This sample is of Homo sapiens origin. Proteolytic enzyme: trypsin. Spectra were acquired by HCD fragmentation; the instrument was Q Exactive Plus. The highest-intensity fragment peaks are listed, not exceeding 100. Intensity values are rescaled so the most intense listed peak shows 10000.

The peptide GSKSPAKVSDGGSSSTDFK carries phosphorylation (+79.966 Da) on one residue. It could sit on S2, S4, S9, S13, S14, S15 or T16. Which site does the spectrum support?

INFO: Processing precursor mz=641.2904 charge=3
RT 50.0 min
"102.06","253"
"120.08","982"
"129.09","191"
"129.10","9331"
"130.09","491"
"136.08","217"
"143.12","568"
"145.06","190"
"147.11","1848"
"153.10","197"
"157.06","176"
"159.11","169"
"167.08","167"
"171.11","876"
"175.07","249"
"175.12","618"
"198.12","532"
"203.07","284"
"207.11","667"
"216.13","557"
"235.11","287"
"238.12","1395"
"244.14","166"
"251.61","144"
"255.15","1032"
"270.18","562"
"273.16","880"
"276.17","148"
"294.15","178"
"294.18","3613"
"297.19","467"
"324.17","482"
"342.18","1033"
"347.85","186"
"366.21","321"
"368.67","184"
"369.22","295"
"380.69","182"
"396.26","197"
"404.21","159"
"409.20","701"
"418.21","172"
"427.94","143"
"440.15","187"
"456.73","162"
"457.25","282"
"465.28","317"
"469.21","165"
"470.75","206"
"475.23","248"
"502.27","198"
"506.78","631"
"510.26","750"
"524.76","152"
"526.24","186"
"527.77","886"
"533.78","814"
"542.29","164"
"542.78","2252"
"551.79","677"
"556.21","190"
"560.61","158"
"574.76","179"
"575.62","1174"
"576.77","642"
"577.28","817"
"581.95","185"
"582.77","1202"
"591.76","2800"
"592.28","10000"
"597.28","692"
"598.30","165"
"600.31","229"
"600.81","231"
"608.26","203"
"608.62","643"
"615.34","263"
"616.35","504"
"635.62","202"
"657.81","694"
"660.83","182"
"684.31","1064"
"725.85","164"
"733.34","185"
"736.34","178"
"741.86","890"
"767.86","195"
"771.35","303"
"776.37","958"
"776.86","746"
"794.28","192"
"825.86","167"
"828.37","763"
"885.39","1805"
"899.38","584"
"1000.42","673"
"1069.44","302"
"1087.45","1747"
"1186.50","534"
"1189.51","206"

GSKS(+79.97)PAKVSDGGSSSTDFK, modified at S4. With the modification on S4 there is a fit to b2 at 145.06 and b3 at 273.16; with it on S2 there is not. Evidence: b4 at 440.15, y15 2+ at 741.86 and y11 at 1087.45. Fits S4. Does not fit S9. Compatible with y15 2+ at 741.86, y9 at 885.39 and y11 at 1087.45: S4. Not compatible: S13.

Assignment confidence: high, 99%
Ions assigned:
- y1, 147.11
- y2, 294.18
- y3, 409.20
- y4, 510.26
- y5, 597.28
- y6, 684.31
- y7, 771.35
- y8, 828.37
- y9, 885.39
- y10, 1000.42
- y11, 1087.45
- y13 2+, 657.81
- y15 2+, 741.86
- b2, 145.06
- b3, 273.16
- b4, 440.15
- b7, 736.34
- b7 2+, 368.67
- b8 2+, 418.21
- y1-H2O, 129.10
- y1-NH3, 130.09
- y11-H2O, 1069.44
- y15-NH3 2+, 733.34
- y16-H3PO4 2+, 776.37
- b3-H2O, 255.15
- b4-H3PO4, 342.18
- b8-H3PO4 2+, 369.22
- p-H3PO4 3+, 608.62
- p-NH3 3+, 635.62
- internal PAK, 297.19
- internal PAKV, 396.26
- immonium F, 120.08